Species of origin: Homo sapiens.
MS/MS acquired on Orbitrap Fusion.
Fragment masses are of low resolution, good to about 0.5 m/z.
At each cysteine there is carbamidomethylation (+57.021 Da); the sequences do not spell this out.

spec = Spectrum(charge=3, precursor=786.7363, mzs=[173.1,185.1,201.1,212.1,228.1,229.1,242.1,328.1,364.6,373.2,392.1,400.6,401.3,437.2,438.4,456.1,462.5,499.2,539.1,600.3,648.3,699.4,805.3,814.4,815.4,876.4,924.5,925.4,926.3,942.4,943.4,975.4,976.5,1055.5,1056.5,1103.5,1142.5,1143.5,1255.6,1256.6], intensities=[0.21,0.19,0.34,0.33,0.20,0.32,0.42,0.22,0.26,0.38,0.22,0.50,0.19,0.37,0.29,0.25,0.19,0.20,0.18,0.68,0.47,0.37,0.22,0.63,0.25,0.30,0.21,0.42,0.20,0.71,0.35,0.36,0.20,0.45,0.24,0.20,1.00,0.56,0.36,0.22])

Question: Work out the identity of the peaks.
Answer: 242.1 y2 +SK(+8.01); 499.2 y4 +QE; 600.3 y5 +T; 699.4 y6 +V; 814.4 y7 +D; 942.4 y8 +Q; 1055.5 y9 +I; 1142.5 y10 +S; 1255.6 y11 +L; 437.2 b4; 648.3 b6 +PN; 373.2 b7(2+) +P; 876.4 b8 +M; 975.4 b9 +V; 1103.5 b10 +Q; 924.5 y8-H2O; 925.4 y8-NH3; 815.4 y7 isotope; 926.3 y8-NH3 isotope; 943.4 y8 isotope; 976.5 b9 isotope; 1056.5 y9 isotope; 1143.5 y10 isotope; 1256.6 y11 isotope

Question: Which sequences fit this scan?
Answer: GNK(+8.01)EPNPMVQLSIQDVTQESK(+8.01) (almost certain)

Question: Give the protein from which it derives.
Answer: Extended synaptotagmin-1 (ESYT1, Q9BSJ8), residues 495 to 515.

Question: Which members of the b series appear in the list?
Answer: b4, b6, b7, b8, b9 and b10.

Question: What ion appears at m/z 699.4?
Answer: The signal at m/z 699.4 is annotated y6: the last 6 residues (VTQESK), charge 1+.